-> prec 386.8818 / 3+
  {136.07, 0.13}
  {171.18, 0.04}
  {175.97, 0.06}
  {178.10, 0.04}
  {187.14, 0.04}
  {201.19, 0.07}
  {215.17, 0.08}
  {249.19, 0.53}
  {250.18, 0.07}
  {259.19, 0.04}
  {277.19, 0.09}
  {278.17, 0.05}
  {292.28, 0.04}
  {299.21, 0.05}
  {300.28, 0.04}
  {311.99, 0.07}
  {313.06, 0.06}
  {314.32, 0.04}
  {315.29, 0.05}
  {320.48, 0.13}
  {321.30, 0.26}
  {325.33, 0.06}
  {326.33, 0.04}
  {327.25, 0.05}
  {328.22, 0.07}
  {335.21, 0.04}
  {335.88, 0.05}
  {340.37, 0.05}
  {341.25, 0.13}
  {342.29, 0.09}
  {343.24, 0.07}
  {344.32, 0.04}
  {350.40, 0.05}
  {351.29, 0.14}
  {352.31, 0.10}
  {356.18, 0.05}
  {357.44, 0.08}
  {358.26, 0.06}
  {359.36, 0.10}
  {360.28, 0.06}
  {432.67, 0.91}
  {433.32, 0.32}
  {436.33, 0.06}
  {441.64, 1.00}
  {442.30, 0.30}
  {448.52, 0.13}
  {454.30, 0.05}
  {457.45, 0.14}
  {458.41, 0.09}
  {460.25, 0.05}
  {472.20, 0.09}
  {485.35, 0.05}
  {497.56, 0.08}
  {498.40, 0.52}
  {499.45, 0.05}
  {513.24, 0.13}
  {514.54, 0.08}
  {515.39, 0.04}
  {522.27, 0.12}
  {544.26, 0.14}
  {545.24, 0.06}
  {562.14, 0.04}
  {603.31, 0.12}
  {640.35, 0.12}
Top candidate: YIEIGFDK[Label:13C(6)15N(2)]R[Label:13C(6)15N(4)]
Certainty: 0.95
Alternatives: none
PTMs: a heavy SILAC label on K8 and a heavy SILAC label on R9
Molecular formula: C41[13C]12H81N7[15N]6O15
Error: +3.1 ppm
Bond coverage: 5 of 8
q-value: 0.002
Protein: Unconventional myosin-Va (MYO5A, Q9Y4I1)
Protein positions: 223-231
Precursor neutral mass: 1157.624 Da
Residues whose order the peaks leave open: E3-I4, G5-F6, K8-R9
Ions assigned: 136.07 = Imm-Y; 249.19 = a2; 277.19 = b2; 321.30 = y2; 436.33 = y3; 441.64 = y7^2; 498.40 = y8^2; 640.35 = y5

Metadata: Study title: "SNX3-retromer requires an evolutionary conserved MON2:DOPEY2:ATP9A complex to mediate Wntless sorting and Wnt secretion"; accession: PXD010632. Taxon: Homo sapiens. Experimental condition: strain: RPE-1; material: cell lysate; extract: GFP nanotrap immunoprecipitation; silac channels: GFP (light), GFP-SNX3 (medium), GFP-SNX12 (heavy). Peptides were produced with trypsin as the protease. Run on LTQ Orbitrap Velos, fragmented with CID. The fragment scans are low resolution (about ±0.5 m/z).